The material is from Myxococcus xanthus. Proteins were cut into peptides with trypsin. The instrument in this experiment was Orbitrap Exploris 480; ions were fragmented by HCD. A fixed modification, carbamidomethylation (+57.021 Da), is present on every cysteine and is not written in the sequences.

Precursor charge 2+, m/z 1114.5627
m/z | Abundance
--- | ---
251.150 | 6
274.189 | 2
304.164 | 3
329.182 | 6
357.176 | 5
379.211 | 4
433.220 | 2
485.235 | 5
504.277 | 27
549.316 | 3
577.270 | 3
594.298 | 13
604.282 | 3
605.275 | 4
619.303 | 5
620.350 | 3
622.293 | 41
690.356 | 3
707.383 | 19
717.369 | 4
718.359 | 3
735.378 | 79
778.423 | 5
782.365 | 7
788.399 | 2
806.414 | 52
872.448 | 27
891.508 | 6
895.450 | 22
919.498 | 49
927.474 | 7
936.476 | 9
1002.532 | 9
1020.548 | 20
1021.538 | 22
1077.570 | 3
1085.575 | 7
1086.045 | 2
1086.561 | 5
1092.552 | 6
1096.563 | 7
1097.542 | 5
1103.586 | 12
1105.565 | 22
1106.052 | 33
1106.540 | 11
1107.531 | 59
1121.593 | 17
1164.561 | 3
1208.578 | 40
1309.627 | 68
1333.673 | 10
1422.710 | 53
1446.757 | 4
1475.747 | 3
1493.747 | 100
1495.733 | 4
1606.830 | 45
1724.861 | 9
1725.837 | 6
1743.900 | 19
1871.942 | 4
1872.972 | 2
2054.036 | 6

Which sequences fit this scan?
GEGIQHLALTTPDIYDTVER
ID confidence: 99%

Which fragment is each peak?
int(HL) = 251.150; y2 = 304.164; a4 = 329.182; b4 = 357.176; int(IQH) = 379.211; b5 = 485.235; y4 = 504.277; a6 = 594.298; b6-H2O = 604.282; y5 = 619.303; b6 = 622.293; a7 = 707.383; b7-H2O = 717.369; b7 = 735.378; a8 = 778.423; y6 = 782.365; b8-H2O = 788.399; b8 = 806.414; y15²⁺ = 872.448; a9 = 891.508; y7 = 895.450; b9 = 919.498; y16-H2O²⁺ = 927.474; y16²⁺ = 936.476; b10-H2O = 1002.532; b10 = 1020.548; y18²⁺ = 1021.538; y19²⁺ = 1086.045; b11-H2O = 1103.586; prec-H2O²⁺ = 1105.565; prec-NH3²⁺ = 1106.052; y9 = 1107.531; b11 = 1121.593; y10 = 1208.578; y11 = 1309.627; b13 = 1333.673; y12 = 1422.710; b14 = 1446.757; y13-H2O = 1475.747; y13 = 1493.747; y14 = 1606.830; b16 = 1724.861; y15 = 1743.900; y16 = 1871.942

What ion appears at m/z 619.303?
m/z 619.303 is due to y5, that is, the last 5 residues (DTVER), charge 1+.

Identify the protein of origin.
4-hydroxyphenylpyruvate dioxygenase (hppD, A0A7Y4IEA7), residues 236 to 255 (other genes whose proteins hold it: 1).

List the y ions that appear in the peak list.
y2, y4, y5, y6, y7, y9, y10, y11, y12, y13, y14, y15, y16, y18 and y19.

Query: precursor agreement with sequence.
-0.6 ppm, based on a calculated m/z of 1114.5633.